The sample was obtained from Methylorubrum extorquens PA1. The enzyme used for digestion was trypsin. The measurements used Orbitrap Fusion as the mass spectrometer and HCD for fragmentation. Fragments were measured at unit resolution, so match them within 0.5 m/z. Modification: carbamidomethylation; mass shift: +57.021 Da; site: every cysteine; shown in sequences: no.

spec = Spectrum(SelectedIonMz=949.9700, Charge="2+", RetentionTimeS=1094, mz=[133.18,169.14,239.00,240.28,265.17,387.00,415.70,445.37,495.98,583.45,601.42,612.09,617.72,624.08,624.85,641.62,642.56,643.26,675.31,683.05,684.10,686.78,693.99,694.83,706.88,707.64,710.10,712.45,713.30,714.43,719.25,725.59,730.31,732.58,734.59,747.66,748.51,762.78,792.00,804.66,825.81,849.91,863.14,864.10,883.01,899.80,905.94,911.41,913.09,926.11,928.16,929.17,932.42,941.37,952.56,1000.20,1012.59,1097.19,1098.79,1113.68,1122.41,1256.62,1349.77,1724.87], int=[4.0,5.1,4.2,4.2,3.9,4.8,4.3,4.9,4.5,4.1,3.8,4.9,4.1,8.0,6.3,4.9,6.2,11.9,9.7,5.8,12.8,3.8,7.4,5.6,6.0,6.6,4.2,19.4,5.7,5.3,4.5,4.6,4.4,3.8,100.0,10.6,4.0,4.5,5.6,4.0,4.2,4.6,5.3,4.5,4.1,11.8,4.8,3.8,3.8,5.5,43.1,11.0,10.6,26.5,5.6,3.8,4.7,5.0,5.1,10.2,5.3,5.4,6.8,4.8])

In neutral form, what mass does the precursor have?
It comes to 1897.925 Da, via (m/z − 1.00728) × 2.

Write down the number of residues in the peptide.
A total of 21 residues.

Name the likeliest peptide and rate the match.
TGASDTPRPAGSSAPAAGTAR
Assignment confidence: 0.99

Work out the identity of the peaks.
- 643.26: y7
- 675.31: y15-18^2 or y15-17^2
- 684.10: y15^2
- 734.59: y16^2
- 792.00: y17^2
- 899.80: y20^2
- 1113.68: y13
- 1256.62: b14
- 1349.77: y15-17
- 1724.87: b20

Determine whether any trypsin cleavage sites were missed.
Zero missed sites.